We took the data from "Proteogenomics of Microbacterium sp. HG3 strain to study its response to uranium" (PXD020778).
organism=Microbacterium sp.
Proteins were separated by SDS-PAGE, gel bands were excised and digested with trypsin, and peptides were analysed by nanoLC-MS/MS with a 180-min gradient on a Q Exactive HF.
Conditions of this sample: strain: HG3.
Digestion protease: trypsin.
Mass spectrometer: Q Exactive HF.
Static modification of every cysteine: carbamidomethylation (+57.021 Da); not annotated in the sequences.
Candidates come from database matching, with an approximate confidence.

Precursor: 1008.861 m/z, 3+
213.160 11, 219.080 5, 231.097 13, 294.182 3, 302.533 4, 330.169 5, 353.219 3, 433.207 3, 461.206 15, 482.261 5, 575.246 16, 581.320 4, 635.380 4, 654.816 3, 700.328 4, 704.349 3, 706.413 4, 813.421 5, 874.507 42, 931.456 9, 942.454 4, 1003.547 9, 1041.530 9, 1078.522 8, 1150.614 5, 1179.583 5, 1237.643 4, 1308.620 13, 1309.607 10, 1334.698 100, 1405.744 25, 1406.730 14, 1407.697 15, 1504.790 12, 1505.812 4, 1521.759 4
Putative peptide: M[Oxidation]AENLKDIFTEVIVAPSFEPAALEVFK [almost certain, 99%]
Formula: C140H218N30O42S | Calculated monoisotopic mass: 3023.5566 Da | Share of listed intensity explained: 84% | Bond coverage: 17 of 26 | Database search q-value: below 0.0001 | Source protein: Bifunctional phosphoribosylaminoimidazolecarboxamide formyltransferase/IMP cyclohydrolase (purH, A0ACD4B8Z2) | Residues: 337-363 | Precursor neutral mass: 3023.561 Da
Assigned peaks: 213.160 [int VI], 219.080 [b2], 231.097 [int TE], 294.182 [y2], 330.169 [int TEV], 353.219 [int PAAL], 461.206 [int PSFE], 482.261 [int PAALE], 575.246 [b5], 635.380 [y5], 654.816 [b11 2+], 704.349 [b12 2+], 706.413 [y6], 874.507 [y8], 931.456 [b8], 1003.547 [y9], 1078.522 [b9], 1150.614 [y10], 1179.583 [b10], 1237.643 [y11], 1308.620 [b11], 1334.698 [y12], 1405.744 [y13], 1407.697 [b12], 1504.790 [y14]